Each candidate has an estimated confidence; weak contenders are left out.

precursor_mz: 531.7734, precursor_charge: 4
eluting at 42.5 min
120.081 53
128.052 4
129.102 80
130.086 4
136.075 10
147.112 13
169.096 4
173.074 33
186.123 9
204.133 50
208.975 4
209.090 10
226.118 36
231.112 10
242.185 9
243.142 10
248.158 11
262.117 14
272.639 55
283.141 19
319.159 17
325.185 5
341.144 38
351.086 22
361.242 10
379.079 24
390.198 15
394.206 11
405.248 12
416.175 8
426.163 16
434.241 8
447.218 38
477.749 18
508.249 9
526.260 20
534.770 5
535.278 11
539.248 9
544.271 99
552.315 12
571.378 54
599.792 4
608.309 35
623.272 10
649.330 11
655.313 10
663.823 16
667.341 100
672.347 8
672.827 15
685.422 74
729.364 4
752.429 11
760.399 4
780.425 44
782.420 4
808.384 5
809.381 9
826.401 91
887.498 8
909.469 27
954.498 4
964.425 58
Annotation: 147.11: y1+; 204.13: y2+; 319.16: y3+; 390.20: y4+; 447.22: y5+; 544.27: y6+; 272.64: y6++; 826.40: y9+; 954.50: y10+; 477.75: y10++; 534.77: y11++; 608.31: y12++; 672.83: y13++; 729.36: y14++; 242.19: b2+; 405.25: b3+; 552.32: b4+; 667.34: b5+; 780.43: b6+; 909.47: b7+; 129.10: y1-H2O+; 130.09: y1-NH3+; 186.12: y2-H2O+; 526.26: y6-H2O+; 808.38: y9-H2O+; 809.38: y9-NH3+; 599.79: y12-NH3++; 663.82: y13-H2O++; 649.33: b5-H2O+; 752.43: a6+; 169.10: internal-PA; 226.12: internal-PGA; 243.14: internal-NK; 262.12: internal-FN; 283.14: internal-PAN; 341.14: internal-PGAD; 426.16: internal-YFD; 508.25: internal-PANPGA; 539.25: internal-LYFD; 120.08: F immonium; 136.08: Y immonium
Top candidate: KLYFDLEFNKPANPGADGK
Match confidence: near certain
Chemical formula: C98H146N24O29
Calculated monoisotopic mass: 2123.0688 Da
Organism: Homo sapiens
Observed mass: 2123.064 Da
Order taken from the database: K1-L2, P11-N13

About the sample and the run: Species sampled: Homo sapiens. Acquired with HCD fragmentation.